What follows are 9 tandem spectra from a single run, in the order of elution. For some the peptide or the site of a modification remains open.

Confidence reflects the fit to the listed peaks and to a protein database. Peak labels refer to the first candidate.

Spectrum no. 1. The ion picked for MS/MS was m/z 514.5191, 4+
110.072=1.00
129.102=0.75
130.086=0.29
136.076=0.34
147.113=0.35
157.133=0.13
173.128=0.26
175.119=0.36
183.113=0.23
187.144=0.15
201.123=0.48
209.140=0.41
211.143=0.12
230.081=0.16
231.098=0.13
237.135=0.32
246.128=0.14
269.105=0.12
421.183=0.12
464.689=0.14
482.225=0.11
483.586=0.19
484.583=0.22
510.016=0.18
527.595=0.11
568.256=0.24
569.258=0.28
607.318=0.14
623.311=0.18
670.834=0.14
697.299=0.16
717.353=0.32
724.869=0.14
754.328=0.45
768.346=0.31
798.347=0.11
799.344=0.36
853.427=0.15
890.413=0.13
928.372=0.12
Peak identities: y1 147.113 | y14++ 724.869 | y14+++ 483.586 | y16++ 853.427 | b2 237.135 | b5 607.318 | b11++ 623.311 | b14+++ 527.595 | y1-H2O 129.102 | y1-NH3 130.086 | a2 209.140 | precursor-H2O++++ 510.016 | H immonium 110.072
Putative peptide: HVIQEPR[Methyl]PC[Carbamidomethyl]GGPHTAVGTK [speculative]

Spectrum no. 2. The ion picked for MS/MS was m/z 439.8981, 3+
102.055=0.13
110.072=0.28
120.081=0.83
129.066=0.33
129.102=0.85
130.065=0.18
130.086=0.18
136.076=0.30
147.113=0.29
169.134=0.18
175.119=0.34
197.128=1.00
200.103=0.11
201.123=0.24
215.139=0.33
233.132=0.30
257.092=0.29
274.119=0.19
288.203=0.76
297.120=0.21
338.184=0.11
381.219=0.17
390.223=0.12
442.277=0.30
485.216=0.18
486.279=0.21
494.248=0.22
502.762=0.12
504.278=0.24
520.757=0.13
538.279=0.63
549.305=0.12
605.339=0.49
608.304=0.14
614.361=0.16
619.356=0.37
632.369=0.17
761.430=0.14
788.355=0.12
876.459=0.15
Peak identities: y1 175.119 | y2 288.203 | y4 504.278 | y5 632.369 | y6++ 390.223 | y7 876.459 | y8++ 502.762 | y9++ 538.279 | y5-H2O 614.361 | y6-H2O 761.430 | y6-H2O++ 381.219 | y8-NH3++ 494.248 | a1 102.055 | a2 215.139 | int. AQD[Dehydrated] 297.120 | F immonium 120.081
Putative peptide: EIAQD[Dehydrated]FKTDLR [fair] / EIAQDFKTD[Dehydrated]LR [speculative]

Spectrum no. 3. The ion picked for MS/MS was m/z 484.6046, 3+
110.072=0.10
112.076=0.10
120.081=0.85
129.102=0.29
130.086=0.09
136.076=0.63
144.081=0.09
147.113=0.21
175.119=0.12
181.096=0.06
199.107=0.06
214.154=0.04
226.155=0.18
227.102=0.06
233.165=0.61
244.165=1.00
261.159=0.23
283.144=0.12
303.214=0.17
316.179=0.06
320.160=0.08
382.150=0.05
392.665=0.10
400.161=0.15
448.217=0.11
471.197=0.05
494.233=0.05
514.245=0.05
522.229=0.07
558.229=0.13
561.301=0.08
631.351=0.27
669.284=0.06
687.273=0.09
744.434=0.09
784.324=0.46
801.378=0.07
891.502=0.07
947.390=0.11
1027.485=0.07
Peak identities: y1 175.119 | y2 303.214 | y6 631.351 | y6++ 316.179 | y7 744.434 | y8 891.502 | b2 320.160 | b3 448.217 | b4 561.301 | F immonium 120.081 | Y immonium 136.076
Putative peptide: [Formyl]-YKQIFLGGVDKR [fair] / YK[Formyl]QIFLGGVDKR [speculative]

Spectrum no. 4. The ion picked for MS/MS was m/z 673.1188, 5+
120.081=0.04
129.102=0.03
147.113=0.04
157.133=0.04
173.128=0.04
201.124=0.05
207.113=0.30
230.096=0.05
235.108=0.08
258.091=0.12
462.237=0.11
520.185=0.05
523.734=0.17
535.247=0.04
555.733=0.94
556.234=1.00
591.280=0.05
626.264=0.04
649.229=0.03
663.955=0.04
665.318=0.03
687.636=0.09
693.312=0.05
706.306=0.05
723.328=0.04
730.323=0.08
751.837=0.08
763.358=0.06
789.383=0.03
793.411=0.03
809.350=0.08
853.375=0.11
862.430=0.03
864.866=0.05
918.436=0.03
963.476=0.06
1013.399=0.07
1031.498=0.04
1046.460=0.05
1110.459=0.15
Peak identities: y5 535.247 | y7 763.358 | y8 862.430 | y9 963.476 | y24+++ 918.436 | b15+++ 626.264 | b16+++ 663.955 | b17+++ 687.636 | b18+++ 730.323
Putative peptide: RGD[Methyl]EHHYQC[Carbamidomethyl]QVEHEGLAQPLTVDLDSSAR [speculative] / R[Methyl]GDEHHYQC[Carbamidomethyl]QVEHEGLAQPLTVDLDSSAR [speculative] / RGDE[Methyl]HHYQC[Carbamidomethyl]QVEHEGLAQPLTVDLDSSAR [speculative] / RGDEHHYQC[Carbamidomethyl]QVEHE[Methyl]GLAQPLTVDLDSSAR [speculative]

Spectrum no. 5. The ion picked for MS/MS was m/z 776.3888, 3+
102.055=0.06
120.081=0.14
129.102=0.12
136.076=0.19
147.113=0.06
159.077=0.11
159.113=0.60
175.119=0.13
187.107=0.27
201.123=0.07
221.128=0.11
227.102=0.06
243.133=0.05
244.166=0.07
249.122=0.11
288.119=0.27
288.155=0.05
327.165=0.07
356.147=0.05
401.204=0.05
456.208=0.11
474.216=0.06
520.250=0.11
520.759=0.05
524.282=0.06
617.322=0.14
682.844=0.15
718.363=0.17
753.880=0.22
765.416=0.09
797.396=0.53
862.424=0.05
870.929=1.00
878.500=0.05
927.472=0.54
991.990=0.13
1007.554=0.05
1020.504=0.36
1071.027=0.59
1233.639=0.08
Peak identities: y1 175.119 | y4 524.282 | y5++ 327.165 | y11++ 682.844 | y12++ 718.363 | y13++ 753.880 | y14++ 797.396 | y15++ 870.929 | y16++ 927.472 | y17++ 991.990 | y18++ 1020.504 | y19++ 1071.027 | b2 187.107 | b3 288.155 | b5 474.216 | y15-NH3++ 862.424 | b5-H2O 456.208 | a2 159.113 | int. TG 159.077 | int. VT 201.123 | int. EI 243.133 | int. TGE 288.119 | int. TGEI 401.204 | E immonium 102.055 | F immonium 120.081 | Y immonium 136.076
Putative peptide: SVTGEIFSAAPLDRETESVYR [firm]
Monoisotopic mass: 2326.1441 Da | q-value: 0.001 | Residues the ladder does not order: S1-V2, P11-T16, S18-Y20

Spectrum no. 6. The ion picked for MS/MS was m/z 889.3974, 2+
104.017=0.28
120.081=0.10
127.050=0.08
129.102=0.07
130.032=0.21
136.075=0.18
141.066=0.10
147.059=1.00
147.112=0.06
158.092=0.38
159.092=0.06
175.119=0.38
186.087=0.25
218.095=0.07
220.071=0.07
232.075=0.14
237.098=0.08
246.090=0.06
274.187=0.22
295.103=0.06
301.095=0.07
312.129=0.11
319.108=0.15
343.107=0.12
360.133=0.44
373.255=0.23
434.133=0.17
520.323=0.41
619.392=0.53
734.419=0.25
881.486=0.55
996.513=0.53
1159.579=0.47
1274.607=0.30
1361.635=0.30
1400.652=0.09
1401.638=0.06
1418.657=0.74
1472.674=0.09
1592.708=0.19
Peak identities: y1 175.119 | y2 274.187 | y3 373.255 | y4 520.323 | y5 619.392 | y6 734.419 | y7 881.486 | y8 996.513 | y9 1159.579 | y10 1274.607 | y11 1361.635 | y12 1418.657 | y13 1592.708 | b2 186.087 | b3 360.133 | y12-H2O 1400.652 | y12-NH3 1401.638 | b3-NH3 343.107 | a2 158.092 | int. AC[Propionamide]-CO 218.095 | int. C[Propionamide]G 232.075 | int. AC[Propionamide] 246.090 | int. C[Propionamide]GS-H2O 301.095 | int. C[Propionamide]GS 319.108 | int. C[Propionamide]GSD 434.133 | F immonium 120.081 | Y immonium 136.075
Putative peptide: NAC[Propionamide]GSDYDFDVFVVR [good]
Monoisotopic mass: 1776.7777 Da | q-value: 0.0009 | Residues the ladder does not order: N1-A2

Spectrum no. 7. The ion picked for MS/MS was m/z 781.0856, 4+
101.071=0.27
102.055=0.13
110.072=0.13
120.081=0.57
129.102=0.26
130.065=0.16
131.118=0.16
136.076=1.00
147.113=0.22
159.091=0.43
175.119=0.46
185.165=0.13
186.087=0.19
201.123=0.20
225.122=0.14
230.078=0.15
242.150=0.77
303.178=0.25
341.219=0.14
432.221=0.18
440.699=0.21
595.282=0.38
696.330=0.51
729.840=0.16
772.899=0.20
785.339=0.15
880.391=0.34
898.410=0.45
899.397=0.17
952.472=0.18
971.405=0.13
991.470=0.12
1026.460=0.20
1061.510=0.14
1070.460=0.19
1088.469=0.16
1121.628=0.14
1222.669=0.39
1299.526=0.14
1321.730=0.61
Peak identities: y1 175.119 | y2 303.178 | y3 432.221 | y4 595.282 | y5 696.330 | y6 898.410 | y7 1026.460 | b8 1088.469 | y6-H2O 880.391 | y6-H2O++ 440.699 | b7-H2O 971.405 | b8-H2O 1070.460 | b10-H2O 1299.526 | a1 102.055 | int. GQ 186.087 | int. ND 230.078 | Q immonium 101.071 | Y immonium 136.076 | W immonium 159.091
Putative peptide: ETWDDRWVNDVEDSYGQQW[Oxidation]TYEQR [tentative]

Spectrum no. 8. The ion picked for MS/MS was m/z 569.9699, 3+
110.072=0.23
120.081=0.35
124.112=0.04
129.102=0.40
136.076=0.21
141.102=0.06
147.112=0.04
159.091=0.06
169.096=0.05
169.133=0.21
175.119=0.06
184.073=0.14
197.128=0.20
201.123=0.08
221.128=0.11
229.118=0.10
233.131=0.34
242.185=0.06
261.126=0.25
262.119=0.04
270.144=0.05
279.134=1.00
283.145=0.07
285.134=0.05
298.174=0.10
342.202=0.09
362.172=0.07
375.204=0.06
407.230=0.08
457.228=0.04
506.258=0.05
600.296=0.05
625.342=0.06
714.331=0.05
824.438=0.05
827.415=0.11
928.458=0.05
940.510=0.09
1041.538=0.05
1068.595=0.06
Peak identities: y2 279.134 | y3 407.230 | y10++ 625.342 | b2 261.126 | b3 362.172 | b2-CH4SO 197.128 | b3-CH4SO 298.174 | a2 233.131 | int. PA-CO 141.102 | int. PA 169.096 | int. LK 242.185 | int. FN 262.119 | int. TPA 270.144 | int. FH 285.134 | int. FNI 375.204 | int. PAFHF 600.296 | int. PAFHFN 714.331 | H immonium 110.072 | F immonium 120.081 | Y immonium 136.076
Putative peptide: M[Oxidation]LTPAFHFNILKPY [tentative]

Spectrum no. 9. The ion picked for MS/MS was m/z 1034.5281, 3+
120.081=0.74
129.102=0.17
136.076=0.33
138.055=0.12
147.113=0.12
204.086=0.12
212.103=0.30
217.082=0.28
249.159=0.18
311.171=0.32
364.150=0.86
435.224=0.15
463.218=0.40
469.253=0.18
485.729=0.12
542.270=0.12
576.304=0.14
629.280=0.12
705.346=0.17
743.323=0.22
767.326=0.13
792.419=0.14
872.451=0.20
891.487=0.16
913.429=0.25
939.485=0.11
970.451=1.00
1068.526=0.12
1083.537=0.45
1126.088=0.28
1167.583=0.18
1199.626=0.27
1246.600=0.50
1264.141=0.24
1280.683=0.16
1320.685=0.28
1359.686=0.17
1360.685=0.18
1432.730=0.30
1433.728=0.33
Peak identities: y1 147.113 | y4 469.253 | y5 629.280 | y6 743.323 | y8 913.429 | y9 970.451 | y9++ 485.729 | y10 1083.537 | y10++ 542.270 | y11 1246.600 | y12 1359.686 | b2 217.082 | b3 364.150 | b4 463.218 | b5 576.304 | b6 705.346 | b12 1432.730 | y1-H2O 129.102 | a4 435.224 | int. PN 212.103 | int. PNV 311.171 | F immonium 120.081 | Y immonium 136.076 | y12 iso1 1360.685 | b12 iso1 1433.728
Putative peptide: TDFVLEFPRPVMPNVIYIGGINC[Carbamidomethyl]HQGK [firm]
Monoisotopic mass: 3100.5627 Da | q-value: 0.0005 | Residues the ladder does not order: T1-D2, F7-M12, P13-V15, G20-I21, H24-G26

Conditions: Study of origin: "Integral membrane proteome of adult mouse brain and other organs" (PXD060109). Sample: Mus musculus. Recorded for this sample: genotype: wild type; material: intestine; extract: integral membrane fraction (carbonate-extracted); time: adult. Protein digestion was performed with trypsin.